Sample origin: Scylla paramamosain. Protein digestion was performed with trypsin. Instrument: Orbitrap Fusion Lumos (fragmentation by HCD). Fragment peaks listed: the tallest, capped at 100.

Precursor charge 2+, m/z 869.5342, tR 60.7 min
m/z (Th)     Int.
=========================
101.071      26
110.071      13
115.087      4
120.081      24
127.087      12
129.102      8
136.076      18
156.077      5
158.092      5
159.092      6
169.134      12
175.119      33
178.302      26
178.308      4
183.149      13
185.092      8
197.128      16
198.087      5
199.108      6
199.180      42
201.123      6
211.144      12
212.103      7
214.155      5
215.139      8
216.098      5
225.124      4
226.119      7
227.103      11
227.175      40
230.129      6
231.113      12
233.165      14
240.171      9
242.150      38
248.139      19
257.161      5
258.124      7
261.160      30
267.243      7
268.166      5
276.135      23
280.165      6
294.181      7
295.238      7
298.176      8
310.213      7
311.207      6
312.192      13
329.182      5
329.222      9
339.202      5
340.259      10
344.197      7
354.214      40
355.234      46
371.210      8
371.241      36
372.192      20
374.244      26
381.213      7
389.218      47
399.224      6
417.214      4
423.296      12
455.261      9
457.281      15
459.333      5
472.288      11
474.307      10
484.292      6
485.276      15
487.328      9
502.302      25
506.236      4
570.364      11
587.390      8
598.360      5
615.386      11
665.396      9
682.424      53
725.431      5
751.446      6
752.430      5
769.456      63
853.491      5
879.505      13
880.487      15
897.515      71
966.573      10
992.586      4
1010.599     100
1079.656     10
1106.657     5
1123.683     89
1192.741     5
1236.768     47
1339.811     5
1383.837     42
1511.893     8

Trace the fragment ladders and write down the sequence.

Precursor at m/z 869.5342 and 2+, hence neutral mass 1737.054 Da.

From a start of water plus a proton (19.018), the y ions read from the C-terminal end:
y1 175.119: +156.101 = R
y3 371.241: +196.122 = perhaps P + V (order unknown)
y4 472.288: +101.047 = T
y6 682.424: +210.136 = perhaps L/I + P (order unknown)
y7 769.456: +87.032 = S
y8 897.515: +128.059 = Q
y9 1010.599: +113.084 = L/I
y10 1123.683: +113.084 = L/I
y11 1236.768: +113.085 = L/I
y12 1383.837: +147.069 = F
y13 1511.893: +128.056 = Q
Interval from the last y ion to the full peptide (MH+): 226.17 = possibly L/I + L/I

b series, read from the N-terminus, beginning at a proton (1.007):
b2 227.175: +226.168 = possibly L/I + L/I
b3 355.234: +128.059 = Q
b4 502.302: +147.068 = F
b5 615.386: +113.084 = L/I

Result: (226.168 Da)QFLLLQS(210.136 Da)T(196.122 Da)R, incomplete where a mass is shown. Each L may be isoleucine.

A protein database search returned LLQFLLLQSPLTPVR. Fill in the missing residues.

Gap 226.168 -> LL (226.168)
Gap 210.136 -> PL (210.137)
Gap 196.122 -> PV (196.121)
Its calculated mass is 1737.055 Da, and the precursor gives 1737.054.

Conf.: 0.99
Annotated peaks:
1010.599	y9
1123.683	y10
897.515	y8
769.456	y7
682.424	y6
389.218	int LQF
1236.768	y11
355.234	b3
199.180	a2
1383.837	y12
227.175	b2
354.214	y3-NH3
242.150	int LQ
371.241	y3
175.119	y1
261.160	int FL
101.071	immonium Q
374.244	int FLL
502.302	b4
120.081	immonium F
276.135	int QF
248.139	int QF-CO
197.128	int PV
880.487	y8-NH3
485.276	b4-NH3
233.165	int FL-CO
879.505	y8-H2O
312.192	int PLT
183.149	int PL-CO
169.134	int PV-CO
211.144	int PL
615.386	b5
472.288	y4
340.259	int LLL
474.307	a4
665.396	y6-NH3
455.261	y4-NH3
487.328	int FLLL
298.176	int SPL
185.092	int SP
587.390	a5
1511.893	y13
215.139	int LT
294.181	int PLT-H2O
199.108	int TP
280.165	int SPL-H2O
484.292	b4-H2O
399.224	int SPLT
751.446	y7-H2O
216.098	int QS
752.430	y7-NH3
329.182	int LQS
257.161	y2-NH3
214.155	int LQ-CO
198.087	int QS-H2O
598.360	b5-NH3
1106.657	y10-NH3
158.092	y1-NH3
992.586	y9-H2O